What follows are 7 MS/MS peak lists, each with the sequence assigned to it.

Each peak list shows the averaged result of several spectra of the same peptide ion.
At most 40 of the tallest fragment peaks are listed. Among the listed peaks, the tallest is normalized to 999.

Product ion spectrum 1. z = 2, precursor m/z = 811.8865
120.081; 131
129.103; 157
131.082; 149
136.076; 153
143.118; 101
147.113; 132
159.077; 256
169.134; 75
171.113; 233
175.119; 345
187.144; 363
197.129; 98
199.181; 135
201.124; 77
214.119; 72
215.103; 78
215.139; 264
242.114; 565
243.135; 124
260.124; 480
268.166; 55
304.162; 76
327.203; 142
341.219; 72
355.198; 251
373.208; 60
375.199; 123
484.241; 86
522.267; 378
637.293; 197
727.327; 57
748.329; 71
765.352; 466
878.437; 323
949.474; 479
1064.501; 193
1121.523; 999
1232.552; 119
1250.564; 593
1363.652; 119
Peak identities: y1 = 175.119 | y2 = 304.162 | y3 = 375.199 | y4 = 522.267 | y5 = 637.293 | y6 = 765.352 | y7 = 878.437 | y8 = 949.474 | y9 = 1064.501 | y10 = 1121.523 | y11 = 1250.564 | y12 = 1363.652 | b2 = 159.077 | b3 = 260.124 | b4 = 373.208 | y6-NH3 = 748.329 | y11-H2O = 1232.552 | b3-H2O = 242.114 | b4-H2O = 355.198 | b5-H2O = 484.241 | b8-H2O = 727.327 | a2 = 131.082 | internal-TL-CO = 187.144 | internal-TL-H2O = 197.129 | internal-TL = 215.139 | internal-LE = 243.135 | imm(F) = 120.081
Putative peptide: SATLEGDAIQDFAER (0.99)
Theoretical neutral mass: 1621.7584 Da
Bond coverage: 13 of 14
From protein: ATP-dependent RNA helicase SrmB (srmB, P21507)

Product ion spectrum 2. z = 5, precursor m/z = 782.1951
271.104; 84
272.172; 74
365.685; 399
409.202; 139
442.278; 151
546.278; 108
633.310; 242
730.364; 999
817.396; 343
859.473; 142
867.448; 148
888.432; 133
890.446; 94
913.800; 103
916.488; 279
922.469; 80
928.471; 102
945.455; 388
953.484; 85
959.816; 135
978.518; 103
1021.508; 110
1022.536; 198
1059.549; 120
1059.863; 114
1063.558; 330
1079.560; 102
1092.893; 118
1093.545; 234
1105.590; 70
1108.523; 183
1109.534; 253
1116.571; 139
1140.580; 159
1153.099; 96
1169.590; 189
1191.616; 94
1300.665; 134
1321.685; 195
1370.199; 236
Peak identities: y4 = 546.278 | y5 = 633.310 | y6 = 730.364 | y6^2+ = 365.685 | y7 = 817.396 | y7^2+ = 409.202 | y8 = 888.432 | y9 = 945.455 | y10 = 1108.523 | y19^2+ = 1079.560 | y20^2+ = 1153.099 | y24^2+ = 1370.199 | y24^3+ = 913.800 | y26^3+ = 1021.508 | y28^3+ = 1092.893 | y29^3+ = 1116.571 | b29^3+ = 1059.863
Putative peptide: SLSNSAATLWHPEAHFDWVRPGIILYGASPSGQWR (0.90)
Theoretical neutral mass: 3905.9390 Da
Bond coverage: 13 of 34
From protein: Alanine racemase, catabolic (dadX, P29012)

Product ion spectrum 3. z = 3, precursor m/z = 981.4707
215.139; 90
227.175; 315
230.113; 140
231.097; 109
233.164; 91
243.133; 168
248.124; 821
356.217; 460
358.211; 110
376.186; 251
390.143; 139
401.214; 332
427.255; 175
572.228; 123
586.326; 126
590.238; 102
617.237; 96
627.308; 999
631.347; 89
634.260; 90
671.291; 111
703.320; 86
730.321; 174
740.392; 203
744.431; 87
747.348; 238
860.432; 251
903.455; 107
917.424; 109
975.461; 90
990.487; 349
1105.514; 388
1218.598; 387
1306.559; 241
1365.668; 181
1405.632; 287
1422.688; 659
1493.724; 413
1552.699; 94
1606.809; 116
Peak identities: y2 = 248.124 | b4 = 390.143 | b6 = 634.260 | b7 = 747.348 | b8 = 860.432 | b9 = 975.461 | b12 = 1306.559 | b13 = 1405.632 | b14 = 1552.699 | y2-H2O = 230.113 | y2-NH3 = 231.097 | y8-NH3 = 703.320 | b6-NH3 = 617.237 | b7-NH3 = 730.321 | internal-PFL = 358.211 | internal-FID = 376.186 | internal-PFLLD = 586.326
Putative peptide: SGMNPFLLDSEDVFIDLLTDSGTGAVTQ (0.90)
Theoretical neutral mass: 2941.3903 Da
Bond coverage: 9 of 27
From protein: Tryptophanase (tnaA, P0A853)

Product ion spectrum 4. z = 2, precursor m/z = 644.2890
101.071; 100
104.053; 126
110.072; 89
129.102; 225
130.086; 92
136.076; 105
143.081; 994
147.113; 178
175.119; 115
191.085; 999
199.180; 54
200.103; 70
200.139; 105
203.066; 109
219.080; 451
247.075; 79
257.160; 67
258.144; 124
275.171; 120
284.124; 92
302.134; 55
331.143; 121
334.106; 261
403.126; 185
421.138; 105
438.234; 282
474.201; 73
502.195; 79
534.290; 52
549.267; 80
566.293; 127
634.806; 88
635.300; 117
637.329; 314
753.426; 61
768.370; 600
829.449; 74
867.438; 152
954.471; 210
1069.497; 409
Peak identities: y1 = 147.113 | y2 = 275.171 | y3 = 438.234 | y4 = 566.293 | y5 = 637.329 | y6 = 768.370 | y7 = 867.438 | y8 = 954.471 | y9 = 1069.497 | b2 = 219.080 | b3 = 334.106 | b4 = 421.138 | y1-H2O = 129.102 | y1-NH3 = 130.086 | y2-H2O = 257.160 | y2-NH3 = 258.144 | y4-NH3 = 549.267 | b4-H2O = 403.126 | b5-H2O = 502.195 | a2 = 191.085 | internal-AQ = 200.103 | internal-DS = 203.066 | internal-MD = 247.075 | internal-DSV-H2O = 284.124 | internal-DSV = 302.134 | internal-MAQ = 331.143 | imm(Q) = 101.071 | imm(M) = 104.053 | imm(Y) = 136.076
Putative peptide: SMDSVMAQYQK (0.99)
Theoretical neutral mass: 1286.5635 Da
Bond coverage: 9 of 10
From protein: Uridine kinase (udk, P0A8F4)

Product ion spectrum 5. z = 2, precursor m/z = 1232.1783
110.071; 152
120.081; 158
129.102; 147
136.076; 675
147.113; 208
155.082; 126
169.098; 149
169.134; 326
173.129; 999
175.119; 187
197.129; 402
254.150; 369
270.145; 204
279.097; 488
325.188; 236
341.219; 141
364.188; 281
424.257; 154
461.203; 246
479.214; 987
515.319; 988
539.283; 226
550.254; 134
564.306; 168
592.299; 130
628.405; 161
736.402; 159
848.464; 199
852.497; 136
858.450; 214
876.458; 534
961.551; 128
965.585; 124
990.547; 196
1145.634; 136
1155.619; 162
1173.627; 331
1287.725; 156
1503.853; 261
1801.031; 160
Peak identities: y1 = 147.113 | y5 = 515.319 | y6 = 628.405 | y8 = 852.497 | y9 = 965.585 | y15 = 1503.853 | y18 = 1801.031 | b3 = 364.188 | b4 = 479.214 | b5 = 592.299 | y1-H2O = 129.102 | b4-H2O = 461.203 | a2 = 173.129 | a5 = 564.306 | internal-PG = 155.082 | internal-AP = 169.098 | internal-PV-CO = 169.134 | internal-PV = 197.129 | internal-PGV = 254.150 | internal-PTA = 270.145 | internal-YD = 279.097 | internal-PGVA = 325.188 | internal-PGVAV = 424.257 | internal-PGVAVD = 539.283 | imm(H) = 110.071 | imm(Y) = 136.076
Putative peptide: SLYDIAPVTPGVAVDLSHIPTAVK (0.90)
Theoretical neutral mass: 2462.3421 Da
Bond coverage: 10 of 23
From protein: Malate dehydrogenase (mdh, P61889)

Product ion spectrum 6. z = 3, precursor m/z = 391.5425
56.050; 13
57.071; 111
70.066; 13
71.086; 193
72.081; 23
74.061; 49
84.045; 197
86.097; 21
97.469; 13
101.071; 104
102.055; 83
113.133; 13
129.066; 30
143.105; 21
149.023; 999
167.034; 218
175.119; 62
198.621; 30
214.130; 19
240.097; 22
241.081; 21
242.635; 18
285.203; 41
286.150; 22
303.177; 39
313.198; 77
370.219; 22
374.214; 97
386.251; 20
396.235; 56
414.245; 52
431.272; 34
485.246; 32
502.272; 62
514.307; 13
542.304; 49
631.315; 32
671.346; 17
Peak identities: y1 = 175.119 | y2 = 303.177 | y3 = 374.214 | y4 = 502.272 | y5 = 631.315 | b2 = 214.130 | b3 = 313.198 | b4 = 414.245 | b5 = 542.304 | b6 = 671.346 | y2-NH3 = 286.150 | y4-NH3 = 485.246 | b4-H2O = 396.235 | b4-H2O^2+ = 198.621 | a3 = 285.203 | a4 = 386.251 | a5 = 514.307 | imm(V) = 72.081 | imm(T) = 74.061 | imm(E-H2O) = 84.045 | imm(Q) = 101.071 | imm(E) = 102.055
Putative peptide: RGVTQEQAQR (0.99)
Theoretical neutral mass: 1171.6058 Da
Bond coverage: 8 of 9
From protein: NADP-dependent malic enzyme (maeB, P76558)

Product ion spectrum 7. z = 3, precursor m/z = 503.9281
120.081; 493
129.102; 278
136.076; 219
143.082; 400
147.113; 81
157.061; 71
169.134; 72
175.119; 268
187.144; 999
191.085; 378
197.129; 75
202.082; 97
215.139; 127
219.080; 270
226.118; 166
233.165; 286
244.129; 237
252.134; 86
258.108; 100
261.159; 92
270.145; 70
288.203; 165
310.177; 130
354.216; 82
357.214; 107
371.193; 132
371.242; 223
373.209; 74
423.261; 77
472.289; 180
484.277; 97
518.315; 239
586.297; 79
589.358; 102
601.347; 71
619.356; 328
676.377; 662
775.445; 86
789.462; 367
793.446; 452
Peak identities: y1 = 175.119 | y3 = 371.242 | y4 = 472.289 | y5 = 619.356 | y7 = 775.445 | b2 = 202.082 | y3-NH3 = 354.216 | y5-H2O = 601.347 | internal-PAT-H2O = 252.134 | internal-PAT = 270.145 | imm(F) = 120.081 | imm(Y) = 136.076
Putative peptide: SNPATYTGVFTPVR (0.90)
Theoretical neutral mass: 1508.7623 Da
Bond coverage: 6 of 13
From protein: UvrABC system protein A (uvrA, P0A698)

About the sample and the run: Material from Escherichia coli was analysed. Fragmentation was done with HCD.